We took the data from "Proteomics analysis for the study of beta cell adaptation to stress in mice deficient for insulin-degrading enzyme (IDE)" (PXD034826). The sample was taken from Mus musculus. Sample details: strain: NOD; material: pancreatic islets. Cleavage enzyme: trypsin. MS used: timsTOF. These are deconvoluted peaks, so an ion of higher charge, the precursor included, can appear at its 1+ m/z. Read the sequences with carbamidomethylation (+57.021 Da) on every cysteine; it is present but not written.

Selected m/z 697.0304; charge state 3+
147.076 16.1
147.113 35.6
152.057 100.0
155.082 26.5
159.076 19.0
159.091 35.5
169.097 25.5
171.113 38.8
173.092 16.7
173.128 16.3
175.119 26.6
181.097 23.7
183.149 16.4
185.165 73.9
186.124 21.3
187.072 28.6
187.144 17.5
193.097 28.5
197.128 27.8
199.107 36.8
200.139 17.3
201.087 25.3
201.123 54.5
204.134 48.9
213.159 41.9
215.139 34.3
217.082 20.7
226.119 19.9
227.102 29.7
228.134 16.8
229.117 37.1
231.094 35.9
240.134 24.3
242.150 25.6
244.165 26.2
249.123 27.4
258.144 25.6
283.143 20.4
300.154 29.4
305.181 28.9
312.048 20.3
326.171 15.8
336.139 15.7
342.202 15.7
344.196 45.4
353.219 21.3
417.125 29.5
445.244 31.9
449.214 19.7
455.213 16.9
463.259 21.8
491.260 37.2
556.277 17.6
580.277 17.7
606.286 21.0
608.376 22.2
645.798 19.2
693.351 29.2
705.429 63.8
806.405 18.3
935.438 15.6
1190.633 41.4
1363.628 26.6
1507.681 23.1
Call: ADDDIIQKPAETSPPPVAPK
Conf.: high, 85%
Modifications: none
Mass error: -2.2 ppm
Share of listed intensity explained: 16%
Cleavages seen: 7 of 19
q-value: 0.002
Protein: Cordon-bleu protein-like 1 (Cobll1, Q3UMF0)
Residues: 1016-1035
Organism: Mus musculus
Explained peaks:
| m/z | ion |
|---|---|
| 147.11 | y1 |
| 244.17 | y2 |
| 608.38 | y6 |
| 705.43 | y7 |
| 353.22 | y7++ |
| 1190.63 | y12 |
| 187.07 | b2 |
| 417.13 | b4 |
| 159.08 | a2 |